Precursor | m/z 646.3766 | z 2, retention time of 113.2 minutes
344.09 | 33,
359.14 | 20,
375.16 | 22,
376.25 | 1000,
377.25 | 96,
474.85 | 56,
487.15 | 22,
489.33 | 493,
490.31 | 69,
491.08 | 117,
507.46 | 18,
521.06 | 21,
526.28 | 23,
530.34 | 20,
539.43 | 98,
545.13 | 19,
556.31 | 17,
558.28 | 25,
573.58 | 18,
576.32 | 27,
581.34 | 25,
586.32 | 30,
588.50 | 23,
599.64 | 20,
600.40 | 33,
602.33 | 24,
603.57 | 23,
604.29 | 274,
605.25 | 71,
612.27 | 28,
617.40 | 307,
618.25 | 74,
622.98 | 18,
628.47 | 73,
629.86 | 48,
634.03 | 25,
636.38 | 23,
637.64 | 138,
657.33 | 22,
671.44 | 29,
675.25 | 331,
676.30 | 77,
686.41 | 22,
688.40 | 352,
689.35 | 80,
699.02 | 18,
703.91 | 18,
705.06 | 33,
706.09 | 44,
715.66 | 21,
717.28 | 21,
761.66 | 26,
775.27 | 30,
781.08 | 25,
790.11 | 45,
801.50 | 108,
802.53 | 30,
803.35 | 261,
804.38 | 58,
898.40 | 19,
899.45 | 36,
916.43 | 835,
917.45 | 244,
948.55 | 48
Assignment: DVEFLAQLK[+229.1629]
Assignment confidence: 0.99
Error: +0.0 ppm
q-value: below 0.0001
Precursor neutral mass: 1290.739 Da
Order not shown by the fragments: D1-V2
Fragment matches:
344.09 | 33 (b3),
359.14 | 20 (?),
375.16 | 22 (?),
376.25 | 1000 (y1),
377.25 | 96 (y1 iso1),
474.85 | 56 (?),
487.15 | 22 (?),
489.33 | 493 (y2),
490.31 | 69 (y2 iso1),
491.08 | 117 (b4),
507.46 | 18 (?),
521.06 | 21 (?),
526.28 | 23 (?),
530.34 | 20 (?),
539.43 | 98 (y7^2),
545.13 | 19 (?),
556.31 | 17 (?),
558.28 | 25 (?),
573.58 | 18 (?),
576.32 | 27 (?),
581.34 | 25 (?),
586.32 | 30 (b5-18),
588.50 | 23 (?),
599.64 | 20 (?),
600.40 | 33 (y3-17),
602.33 | 24 (?),
603.57 | 23 (?),
604.29 | 274 (b5),
605.25 | 71 (b5 iso1),
612.27 | 28 (?),
617.40 | 307 (y3),
618.25 | 74 (y3 iso1),
622.98 | 18 (?),
628.47 | 73 (?),
629.86 | 48 (?),
634.03 | 25 (?),
636.38 | 23 (?),
637.64 | 138 (prec-18^2),
657.33 | 22 (b6-18),
671.44 | 29 (y4-17),
675.25 | 331 (b6),
676.30 | 77 (b6 iso1),
686.41 | 22 (?),
688.40 | 352 (y4),
689.35 | 80 (y4 iso1),
699.02 | 18 (?),
703.91 | 18 (?),
705.06 | 33 (?),
706.09 | 44 (?),
715.66 | 21 (?),
717.28 | 21 (?),
761.66 | 26 (?),
775.27 | 30 (?),
781.08 | 25 (?),
790.11 | 45 (?),
801.50 | 108 (y5),
802.53 | 30 (y5 iso1),
803.35 | 261 (b7),
804.38 | 58 (b7 iso1),
898.40 | 19 (b8-18),
899.45 | 36 (b8-17),
916.43 | 835 (b8),
917.45 | 244 (b8 iso1),
948.55 | 48 (y6)

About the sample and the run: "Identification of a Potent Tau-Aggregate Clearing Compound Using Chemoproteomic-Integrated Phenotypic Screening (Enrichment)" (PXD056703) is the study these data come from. The origin of the sample is Homo sapiens. Sample conditions: strain: SH-SY5Y; material: cell lysate; extract: streptavidin enrichment of probe-labelled proteins. Protein cleavage by trypsin. Acquisition: CID on Orbitrap Fusion Lumos. Fragment tolerance: 0.5 m/z.